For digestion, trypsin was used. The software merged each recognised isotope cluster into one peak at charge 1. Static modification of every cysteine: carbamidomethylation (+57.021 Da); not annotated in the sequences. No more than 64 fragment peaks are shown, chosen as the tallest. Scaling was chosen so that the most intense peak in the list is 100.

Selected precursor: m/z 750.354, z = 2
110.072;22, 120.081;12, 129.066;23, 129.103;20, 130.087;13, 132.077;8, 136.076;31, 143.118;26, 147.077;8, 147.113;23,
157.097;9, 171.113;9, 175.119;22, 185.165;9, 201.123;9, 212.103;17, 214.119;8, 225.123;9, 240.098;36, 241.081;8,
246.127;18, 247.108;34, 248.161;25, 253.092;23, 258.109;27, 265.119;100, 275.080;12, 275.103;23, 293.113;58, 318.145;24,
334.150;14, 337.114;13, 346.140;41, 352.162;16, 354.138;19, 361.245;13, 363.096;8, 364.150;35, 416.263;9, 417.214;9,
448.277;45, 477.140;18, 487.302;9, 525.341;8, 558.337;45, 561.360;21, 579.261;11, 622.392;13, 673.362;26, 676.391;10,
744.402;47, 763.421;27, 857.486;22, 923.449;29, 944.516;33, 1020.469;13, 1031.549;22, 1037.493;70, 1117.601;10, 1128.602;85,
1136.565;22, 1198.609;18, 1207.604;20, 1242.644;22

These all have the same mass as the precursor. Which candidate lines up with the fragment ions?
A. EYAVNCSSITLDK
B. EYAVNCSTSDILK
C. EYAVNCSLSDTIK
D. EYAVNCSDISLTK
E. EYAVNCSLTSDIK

Option: D; peptide: EYAVNCSDISLTK. A count of matched b and y ions gives 9 for A, 9 for B, 10 for C, 13 for D and 9 for E.

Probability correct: 0.99
Explained peaks: 147.113 is y1; 248.161 is y2; 361.245 is y3; 448.277 is y4; 561.360 is y5; 676.391 is y6; 763.421 is y7; 923.449 is y8; 1037.493 is y9; 1136.565 is y10; 1207.604 is y11; 293.113 is b2; 364.150 is b3; 129.103 is y1-H2O; 130.087 is y1-NH3; 1020.469 is y9-NH3; 275.103 is b2-H2O; 346.140 is b3-H2O; 265.119 is a2; 143.118 is int AV-CO; 171.113 is int AV; 201.123 is int IS; 214.119 is int VN; 275.080 is int NC; 363.096 is int CSD; 477.140 is int NCSD; 136.076 is immonium Y